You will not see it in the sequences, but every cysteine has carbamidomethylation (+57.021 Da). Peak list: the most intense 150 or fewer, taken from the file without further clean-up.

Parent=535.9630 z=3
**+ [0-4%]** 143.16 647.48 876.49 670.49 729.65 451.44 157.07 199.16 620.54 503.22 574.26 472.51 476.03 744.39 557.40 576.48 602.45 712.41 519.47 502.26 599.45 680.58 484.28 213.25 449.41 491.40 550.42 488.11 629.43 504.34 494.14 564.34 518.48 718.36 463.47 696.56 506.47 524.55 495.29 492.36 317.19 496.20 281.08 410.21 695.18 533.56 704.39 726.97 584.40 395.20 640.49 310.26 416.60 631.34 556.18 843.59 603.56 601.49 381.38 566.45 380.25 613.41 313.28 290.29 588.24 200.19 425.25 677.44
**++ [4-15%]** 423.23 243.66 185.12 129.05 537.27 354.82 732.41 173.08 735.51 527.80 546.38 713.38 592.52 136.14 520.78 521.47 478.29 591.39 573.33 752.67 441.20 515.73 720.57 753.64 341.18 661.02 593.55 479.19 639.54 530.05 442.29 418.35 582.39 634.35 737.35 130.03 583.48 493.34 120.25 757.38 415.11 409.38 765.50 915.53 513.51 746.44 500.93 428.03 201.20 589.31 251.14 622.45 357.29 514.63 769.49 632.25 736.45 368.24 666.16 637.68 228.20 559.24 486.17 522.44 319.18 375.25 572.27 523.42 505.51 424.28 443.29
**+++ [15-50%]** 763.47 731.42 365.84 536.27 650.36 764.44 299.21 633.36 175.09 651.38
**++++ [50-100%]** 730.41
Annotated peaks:
mz,ion
175.09,y(1)
546.38,y(4)
633.36,y(5)
730.41,y(6)
365.84,y(6)++
843.59,y(7)
173.08,b(1)
423.23,b(3)
650.36,b(5)
763.47,b(6)
876.49,b(7)
424.28,b(3) 13C
634.35,y(5) 13C
651.38,b(5) 13C
731.42,y(6) 13C
764.44,b(6) 13C
ID: (carb)-ELHINLIPSKQDR
ID confidence: 0.90
Elemental formula: C69H116N22O22
Theoretical neutral mass: 1604.8635 Da
Backbone bonds with an ion: 8 of 12
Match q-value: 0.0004
Observed mass: 1604.867 Da
Residues whose order the peaks leave open: L2-H3, I4-N5, K10-D12

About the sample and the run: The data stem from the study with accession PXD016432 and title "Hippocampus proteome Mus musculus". The sample derives from Mus musculus. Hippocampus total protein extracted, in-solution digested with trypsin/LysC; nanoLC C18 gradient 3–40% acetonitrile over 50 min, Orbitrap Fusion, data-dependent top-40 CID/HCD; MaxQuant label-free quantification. Proteins were proteolysed with trypsin. Acquired on Orbitrap Fusion ETD with HCD. Fragment tolerance: 0.5 m/z.